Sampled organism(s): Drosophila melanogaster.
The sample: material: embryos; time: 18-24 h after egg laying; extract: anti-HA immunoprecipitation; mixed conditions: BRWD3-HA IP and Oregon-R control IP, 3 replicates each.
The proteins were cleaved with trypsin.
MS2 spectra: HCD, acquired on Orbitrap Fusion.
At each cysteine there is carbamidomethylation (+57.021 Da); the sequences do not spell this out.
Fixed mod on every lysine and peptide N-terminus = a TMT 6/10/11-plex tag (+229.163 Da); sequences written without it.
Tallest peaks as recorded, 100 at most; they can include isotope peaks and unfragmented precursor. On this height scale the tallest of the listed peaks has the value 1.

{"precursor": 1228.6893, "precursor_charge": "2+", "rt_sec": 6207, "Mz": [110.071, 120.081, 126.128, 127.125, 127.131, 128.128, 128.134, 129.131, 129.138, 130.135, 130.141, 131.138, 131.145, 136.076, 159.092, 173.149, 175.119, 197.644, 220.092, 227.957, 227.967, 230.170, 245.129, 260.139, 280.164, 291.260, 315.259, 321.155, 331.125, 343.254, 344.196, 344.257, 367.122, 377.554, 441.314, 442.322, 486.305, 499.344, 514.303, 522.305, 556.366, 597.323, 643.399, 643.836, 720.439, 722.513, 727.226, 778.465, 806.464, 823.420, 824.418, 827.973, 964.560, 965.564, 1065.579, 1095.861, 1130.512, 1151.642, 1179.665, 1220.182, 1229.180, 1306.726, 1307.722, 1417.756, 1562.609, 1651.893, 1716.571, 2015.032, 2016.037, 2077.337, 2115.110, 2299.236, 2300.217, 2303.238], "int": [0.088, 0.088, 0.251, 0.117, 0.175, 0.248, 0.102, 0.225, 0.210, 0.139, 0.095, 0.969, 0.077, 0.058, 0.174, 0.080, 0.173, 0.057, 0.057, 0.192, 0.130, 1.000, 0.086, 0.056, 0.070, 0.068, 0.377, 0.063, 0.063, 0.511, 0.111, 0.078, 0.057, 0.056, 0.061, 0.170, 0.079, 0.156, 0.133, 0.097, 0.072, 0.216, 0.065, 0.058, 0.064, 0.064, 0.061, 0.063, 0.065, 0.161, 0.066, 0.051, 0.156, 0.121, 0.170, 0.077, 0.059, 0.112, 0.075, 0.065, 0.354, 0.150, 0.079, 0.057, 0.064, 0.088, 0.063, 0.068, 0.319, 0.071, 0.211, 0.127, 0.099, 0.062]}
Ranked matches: {"IVGGSYTSALQWPFVVAIYR": "probable"}
Mods: only the fixed ones
Chemical formula: C115[13C]4H179N26[15N]O29
Calculated monoisotopic mass: 2455.3467 Da
Error: +7.1 ppm
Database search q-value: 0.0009
Source protein: Serine protease ndl (ndl, P98159)
Annotation: imm. F 120.081, tag reporter 126.128, tag reporter 127.125, tag reporter 127.131, tag reporter 128.128, tag reporter 128.134, tag reporter 129.131, tag reporter 129.138, tag reporter 130.135, tag reporter 130.141, tag reporter 131.138, tag reporter 131.145, imm. Y 136.076, imm. W 159.092, y1 175.119, intact tag 230.170, a1 315.259, y2-17 321.155, b1 343.254, int. PFV 344.196, b1 iso1 344.257, b2 442.322, b3 499.344, int. PFVVA 514.303, y4 522.305, b4 556.366, b5 643.399, y6 720.439, a6 778.465, b6 806.464, y8 964.560, y8 iso1 965.564, b9 1065.579, b11 1306.726, b11 iso1 1307.722, y18 2015.032